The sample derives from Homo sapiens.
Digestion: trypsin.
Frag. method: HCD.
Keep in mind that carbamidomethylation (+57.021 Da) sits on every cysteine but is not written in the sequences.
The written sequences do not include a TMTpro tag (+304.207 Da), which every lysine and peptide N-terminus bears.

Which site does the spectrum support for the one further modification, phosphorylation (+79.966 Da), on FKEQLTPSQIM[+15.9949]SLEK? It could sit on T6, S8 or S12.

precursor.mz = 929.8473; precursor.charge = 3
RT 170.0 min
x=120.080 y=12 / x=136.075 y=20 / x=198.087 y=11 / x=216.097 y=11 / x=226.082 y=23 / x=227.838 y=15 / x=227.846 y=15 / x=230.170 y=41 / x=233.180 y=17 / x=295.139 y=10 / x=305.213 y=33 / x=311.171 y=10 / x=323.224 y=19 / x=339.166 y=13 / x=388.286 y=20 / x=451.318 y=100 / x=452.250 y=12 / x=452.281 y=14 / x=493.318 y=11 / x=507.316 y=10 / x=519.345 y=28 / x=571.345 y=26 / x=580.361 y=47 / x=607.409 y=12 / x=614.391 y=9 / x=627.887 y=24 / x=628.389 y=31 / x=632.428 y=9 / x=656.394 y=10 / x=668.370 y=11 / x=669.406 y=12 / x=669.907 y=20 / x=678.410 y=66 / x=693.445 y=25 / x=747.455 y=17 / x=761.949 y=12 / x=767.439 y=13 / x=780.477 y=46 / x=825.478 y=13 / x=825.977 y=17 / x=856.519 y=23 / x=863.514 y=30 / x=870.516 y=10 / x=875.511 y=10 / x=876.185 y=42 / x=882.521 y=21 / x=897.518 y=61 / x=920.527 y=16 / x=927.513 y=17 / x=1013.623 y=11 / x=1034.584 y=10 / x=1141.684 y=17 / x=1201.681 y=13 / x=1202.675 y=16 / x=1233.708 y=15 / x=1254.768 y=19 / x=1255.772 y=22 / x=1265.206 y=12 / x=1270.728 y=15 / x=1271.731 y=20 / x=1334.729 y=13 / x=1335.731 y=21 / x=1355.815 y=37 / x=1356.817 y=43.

The answer is S8, corresponding to FKEQLTPS[+79.9663]QIM[+15.9949]SLEK. The ion evidence from b6^2 at 678.410 and b6 at 1355.815 matches a modified S8 and not a modification on T6. Looking at y4 at 780.477 and y5 at 927.513, the match is with S8, not with S12.

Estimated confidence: 0.98
Marked peaks: 451.318 y1, 580.361 y2, 693.445 y3, 780.477 y4, 927.513 y5, 452.281 b1, 1013.623 b3, 507.316 b3^2, 1141.684 b4, 571.345 b4^2, 1254.768 b5, 627.887 b5^2, 1355.815 b6, 678.410 b6^2, 863.514 y5-CH4SO, 1334.729 y9-H3PO4, 669.406 b6-H2O^2, 825.478 b9-H3PO4^2, 120.080 Imm-F, 305.213 whole tag, 628.389 b5^2+i, 825.977 b9-H3PO4^2+i, 1255.772 b5+i, 1335.731 y9-H3PO4+i, 1356.817 b6+i